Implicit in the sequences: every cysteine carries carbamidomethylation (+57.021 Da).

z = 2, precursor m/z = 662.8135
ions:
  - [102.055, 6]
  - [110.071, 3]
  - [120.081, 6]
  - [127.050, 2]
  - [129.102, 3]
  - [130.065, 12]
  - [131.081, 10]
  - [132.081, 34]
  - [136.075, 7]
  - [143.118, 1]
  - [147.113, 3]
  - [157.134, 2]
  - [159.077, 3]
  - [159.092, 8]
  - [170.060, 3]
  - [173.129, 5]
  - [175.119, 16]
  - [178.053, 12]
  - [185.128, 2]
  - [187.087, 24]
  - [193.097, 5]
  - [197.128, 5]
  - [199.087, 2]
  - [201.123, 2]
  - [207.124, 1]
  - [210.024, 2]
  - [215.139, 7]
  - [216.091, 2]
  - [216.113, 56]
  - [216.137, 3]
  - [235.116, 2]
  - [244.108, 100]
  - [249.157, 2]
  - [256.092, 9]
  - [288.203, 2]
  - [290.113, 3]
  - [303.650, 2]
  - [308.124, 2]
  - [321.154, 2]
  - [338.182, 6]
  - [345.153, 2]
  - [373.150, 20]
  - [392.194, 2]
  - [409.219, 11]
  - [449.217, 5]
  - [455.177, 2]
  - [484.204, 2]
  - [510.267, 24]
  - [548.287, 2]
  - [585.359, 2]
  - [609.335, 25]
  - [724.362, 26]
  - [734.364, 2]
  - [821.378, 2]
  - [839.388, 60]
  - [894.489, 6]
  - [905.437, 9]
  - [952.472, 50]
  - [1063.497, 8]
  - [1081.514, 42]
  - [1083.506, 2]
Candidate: GWEIDDVTAYR
Match probability: 99%
Modified residues: none; Elemental formula: C59H85N15O20; Calculated mass: 1323.6095 Da; Explained intensity: 71%; Bonds covered: 9 of 10; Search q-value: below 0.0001
Ion assignments:
ion	m/z
y1	175.119
y2	338.182
y3	409.219
y4	510.267
y5	609.335
y6	724.362
y7	839.388
y8	952.472
y9	1081.514
b2	244.108
b3	373.150
y2-NH3	321.154
y3-NH3	392.194
y7-H2O	821.378
y9-H2O	1063.497
a2	216.113
a3	345.153
int(VT-CO)	173.129
int(VT)	201.123
immonium E	102.055
immonium Y	136.075
immonium W	159.092

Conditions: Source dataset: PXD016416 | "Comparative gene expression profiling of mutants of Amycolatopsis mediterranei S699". Biological source: Amycolatopsis mediterranei S699. Conditions of this sample: material: cells. For digestion, trypsin was used. Instrument used: Q Exactive.